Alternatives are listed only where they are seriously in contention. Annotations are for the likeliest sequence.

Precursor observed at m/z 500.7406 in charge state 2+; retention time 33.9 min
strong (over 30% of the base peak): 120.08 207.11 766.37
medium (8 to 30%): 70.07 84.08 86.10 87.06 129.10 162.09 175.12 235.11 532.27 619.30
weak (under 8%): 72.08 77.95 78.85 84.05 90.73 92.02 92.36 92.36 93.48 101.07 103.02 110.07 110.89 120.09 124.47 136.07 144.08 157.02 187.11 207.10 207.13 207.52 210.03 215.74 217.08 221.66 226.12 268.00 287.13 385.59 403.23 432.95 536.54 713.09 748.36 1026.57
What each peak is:
175.12 → y1 +R
403.23 → y3 +VE
532.27 → y4 +E
619.30 → y5 +S
766.37 → y6 +F
235.11 → b2 +SF
287.13 → y2-NH3
748.36 → y6-H2O
207.11 → a2
217.08 → int SE
72.08 → imm. V
84.05 → imm. E-H2O
120.08 → imm. F
Interpretation: SFFSEVER (confidence 99%)
Modifications: none
Calculated mass: 999.4662 Da
Mass error: +0.5 ppm
Share of listed intensity explained: 68%
Cleavages seen: 5 of 7
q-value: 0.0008
Precursor neutral mass: 999.467 Da
Residues whose order the peaks leave open: S1-F2, V6-E7

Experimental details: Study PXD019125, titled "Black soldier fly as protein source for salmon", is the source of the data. Sample source (organism): Salmo salar. Sample conditions: material: skin mucus; time: 7 weeks of feeding. Enzymatic digestion was performed using trypsin. Instrument used: Q Exactive. Fragmentation used: HCD.